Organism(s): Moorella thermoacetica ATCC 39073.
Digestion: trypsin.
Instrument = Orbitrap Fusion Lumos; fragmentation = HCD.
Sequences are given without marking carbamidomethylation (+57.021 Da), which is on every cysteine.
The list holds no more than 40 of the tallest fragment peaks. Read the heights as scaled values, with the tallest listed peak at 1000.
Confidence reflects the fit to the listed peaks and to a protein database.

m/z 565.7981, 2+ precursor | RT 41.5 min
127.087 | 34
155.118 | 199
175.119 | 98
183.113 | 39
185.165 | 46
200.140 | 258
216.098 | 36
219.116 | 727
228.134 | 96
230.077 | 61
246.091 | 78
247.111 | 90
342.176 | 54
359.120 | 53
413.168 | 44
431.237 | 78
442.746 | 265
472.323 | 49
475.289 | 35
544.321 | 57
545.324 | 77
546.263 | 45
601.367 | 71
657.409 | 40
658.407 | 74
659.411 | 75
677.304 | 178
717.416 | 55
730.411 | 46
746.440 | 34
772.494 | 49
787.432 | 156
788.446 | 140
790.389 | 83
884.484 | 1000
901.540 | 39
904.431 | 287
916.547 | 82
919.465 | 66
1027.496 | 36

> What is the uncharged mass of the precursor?
Mass (neutral) 1129.582 Da, computed as (m/z − 1.00728) × 2.

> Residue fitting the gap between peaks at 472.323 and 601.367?
The gap equals 129.044 and corresponds to glutamate (E), which has a residue mass of 129.043.

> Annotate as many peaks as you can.
175.12 y1+; 472.32 y4+; 601.37 y5+; 730.41 y6+; 787.43 y7+; 884.48 y8+; 442.75 y8++; 247.11 b2+; 183.11 b2-CH4SO+; 219.12 a2+; 413.17 internal PGEE

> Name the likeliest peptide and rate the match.
#1 M(ox)VPGEEIAIR - 0.99
Another precursor seems to contribute: NINIMDAQGR [z=2] - 228.13 b2+; 342.18 b3+; 431.24 y4+; 546.26 y5+; 677.30 y6+; 790.39 y7+; 904.43 y8+